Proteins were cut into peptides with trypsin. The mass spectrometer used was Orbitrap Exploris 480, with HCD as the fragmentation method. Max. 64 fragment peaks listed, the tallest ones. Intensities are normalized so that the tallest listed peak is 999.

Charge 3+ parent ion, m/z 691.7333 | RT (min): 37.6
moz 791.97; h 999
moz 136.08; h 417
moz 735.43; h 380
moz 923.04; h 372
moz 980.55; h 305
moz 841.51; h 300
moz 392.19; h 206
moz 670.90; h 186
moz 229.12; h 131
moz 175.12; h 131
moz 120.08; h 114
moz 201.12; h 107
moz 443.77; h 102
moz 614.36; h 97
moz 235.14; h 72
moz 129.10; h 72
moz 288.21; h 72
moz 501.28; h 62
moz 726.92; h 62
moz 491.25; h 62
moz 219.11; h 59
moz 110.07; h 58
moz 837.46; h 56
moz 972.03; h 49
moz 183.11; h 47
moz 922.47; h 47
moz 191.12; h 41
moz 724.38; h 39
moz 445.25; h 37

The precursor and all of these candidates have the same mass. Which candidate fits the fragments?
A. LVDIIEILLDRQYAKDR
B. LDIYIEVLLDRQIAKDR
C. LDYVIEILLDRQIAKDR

Answer: C

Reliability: confident
Peak labels: y13^2 = 791.97 | imm. Y = 136.08 | y12^2 = 735.43 | y15^2 = 923.04 | y16^2 = 980.55 | y14^2 = 841.51 | b3 = 392.19 | y11^2 = 670.90 | b2 = 229.12 | y1 = 175.12 | a2 = 201.12 | y7^2 = 443.77 | y10^2 = 614.36 | y8^2 = 501.28 | y12-NH3^2 = 726.92 | b4 = 491.25 | y16-NH3^2 = 972.03